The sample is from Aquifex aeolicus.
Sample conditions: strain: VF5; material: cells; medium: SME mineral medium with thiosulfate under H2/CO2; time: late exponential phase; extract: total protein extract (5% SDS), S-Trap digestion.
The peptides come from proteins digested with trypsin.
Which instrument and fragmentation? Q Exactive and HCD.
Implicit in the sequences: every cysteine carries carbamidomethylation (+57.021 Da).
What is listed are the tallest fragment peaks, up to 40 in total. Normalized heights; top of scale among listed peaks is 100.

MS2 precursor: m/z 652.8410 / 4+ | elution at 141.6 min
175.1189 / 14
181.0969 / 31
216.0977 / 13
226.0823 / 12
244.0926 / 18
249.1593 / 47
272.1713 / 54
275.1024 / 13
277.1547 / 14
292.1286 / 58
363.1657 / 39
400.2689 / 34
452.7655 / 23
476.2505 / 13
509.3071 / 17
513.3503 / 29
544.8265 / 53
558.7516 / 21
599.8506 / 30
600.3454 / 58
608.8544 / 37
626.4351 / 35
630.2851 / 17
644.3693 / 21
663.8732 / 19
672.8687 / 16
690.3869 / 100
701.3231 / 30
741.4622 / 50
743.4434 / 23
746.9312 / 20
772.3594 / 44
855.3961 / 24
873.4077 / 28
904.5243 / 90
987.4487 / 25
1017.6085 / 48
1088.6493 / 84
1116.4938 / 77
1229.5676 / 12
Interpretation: YISHEAATNEIYQALYDLLKPR - high, 99%
Molecular formula: C119H182N30O36
Calculated monoisotopic mass: 2607.3333 Da
Precursor error: +0.6 ppm
Share of listed intensity explained: 91%
Bonds covered: 18 of 21
Protein match: NADPH-dependent 7-cyano-7-deazaguanine reductase (queF, O67073)
Measured neutral mass: 2607.335 Da
Peak identities:
690.3869: y11++
904.5243: y7
1088.6493: y9
1116.4938: b10
292.1286: int. YQ
600.3454: y10-NH3++
272.1713: y2
544.8265: y9++
741.4622: y6
1017.6085: y8
249.1593: a2
772.3594: b7
363.1657: int. YQA
608.8544: y10++
626.4351: y5
400.2689: y3
599.8506: y10-H2O++
701.3231: b6
513.3503: y4
873.4077: b8
987.4487: b9
855.3961: b8-H2O
452.7655: y7++
558.7516: b10++
746.9312: y12++
244.0926: int. NE
630.2851: b5
509.3071: y8++
277.1547: b2
175.1189: y1
216.0977: int. TN
476.2505: int. IYQA
226.0823: int. NE-H2O
1229.5676: b11